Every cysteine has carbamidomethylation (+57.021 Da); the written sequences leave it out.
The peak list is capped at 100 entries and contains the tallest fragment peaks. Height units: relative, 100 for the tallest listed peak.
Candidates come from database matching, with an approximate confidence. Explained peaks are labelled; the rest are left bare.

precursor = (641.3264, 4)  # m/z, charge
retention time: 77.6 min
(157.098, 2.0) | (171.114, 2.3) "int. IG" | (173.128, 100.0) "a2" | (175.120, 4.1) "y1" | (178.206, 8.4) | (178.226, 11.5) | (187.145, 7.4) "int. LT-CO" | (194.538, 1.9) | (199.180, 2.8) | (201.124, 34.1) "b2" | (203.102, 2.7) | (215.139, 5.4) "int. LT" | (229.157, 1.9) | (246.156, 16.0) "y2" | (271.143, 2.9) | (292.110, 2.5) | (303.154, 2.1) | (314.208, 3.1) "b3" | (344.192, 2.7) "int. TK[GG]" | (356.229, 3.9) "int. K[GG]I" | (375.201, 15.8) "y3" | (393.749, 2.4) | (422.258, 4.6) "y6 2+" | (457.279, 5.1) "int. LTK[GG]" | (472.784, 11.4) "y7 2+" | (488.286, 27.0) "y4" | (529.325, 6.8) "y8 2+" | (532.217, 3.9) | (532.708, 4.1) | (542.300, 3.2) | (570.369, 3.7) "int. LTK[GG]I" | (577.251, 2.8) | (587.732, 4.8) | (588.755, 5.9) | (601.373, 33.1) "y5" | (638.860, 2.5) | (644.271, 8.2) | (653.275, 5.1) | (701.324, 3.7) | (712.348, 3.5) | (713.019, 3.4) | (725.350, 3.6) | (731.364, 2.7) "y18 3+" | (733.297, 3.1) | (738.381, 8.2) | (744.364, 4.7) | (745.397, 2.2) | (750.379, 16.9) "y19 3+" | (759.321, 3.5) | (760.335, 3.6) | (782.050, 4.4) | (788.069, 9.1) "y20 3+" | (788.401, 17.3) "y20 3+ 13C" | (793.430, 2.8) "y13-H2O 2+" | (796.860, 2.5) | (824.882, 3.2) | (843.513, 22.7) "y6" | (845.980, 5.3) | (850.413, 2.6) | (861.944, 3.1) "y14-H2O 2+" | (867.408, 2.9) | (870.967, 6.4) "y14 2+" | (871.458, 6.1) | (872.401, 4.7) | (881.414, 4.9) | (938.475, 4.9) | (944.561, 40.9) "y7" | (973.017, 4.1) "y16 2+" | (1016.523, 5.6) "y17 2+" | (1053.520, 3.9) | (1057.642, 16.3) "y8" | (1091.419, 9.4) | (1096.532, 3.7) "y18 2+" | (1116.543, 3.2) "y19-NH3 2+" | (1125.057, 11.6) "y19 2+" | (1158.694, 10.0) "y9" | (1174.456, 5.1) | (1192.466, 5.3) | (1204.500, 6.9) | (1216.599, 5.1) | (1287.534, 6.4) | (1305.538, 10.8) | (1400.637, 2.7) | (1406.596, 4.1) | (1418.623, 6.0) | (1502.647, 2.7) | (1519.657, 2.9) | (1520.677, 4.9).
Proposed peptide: TVIGCSGFHGDCLTLTK[GG]IIEAR
Confidence in the match: near certain, 99%
Calculated mass: 2561.2730 Da
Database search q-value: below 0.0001
Organism: Homo sapiens
Measured neutral mass: 2561.276 Da
Residues the ladder does not order: T1-V2, G7-F8, H9-L13

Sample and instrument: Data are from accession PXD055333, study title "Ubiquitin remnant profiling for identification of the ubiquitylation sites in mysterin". The sample was obtained from Homo sapiens. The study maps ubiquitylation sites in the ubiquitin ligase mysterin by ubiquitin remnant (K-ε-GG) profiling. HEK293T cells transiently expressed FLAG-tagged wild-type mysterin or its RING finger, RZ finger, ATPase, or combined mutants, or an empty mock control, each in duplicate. Sample conditions: strain: HEK293T; material: cells; genotype: mysterin wild type overexpression; extract: K-ε-GG ubiquitin remnant peptide enrichment. Enzymatic digestion was performed using trypsin. Data were collected with HCD fragmentation on Orbitrap Fusion Lumos.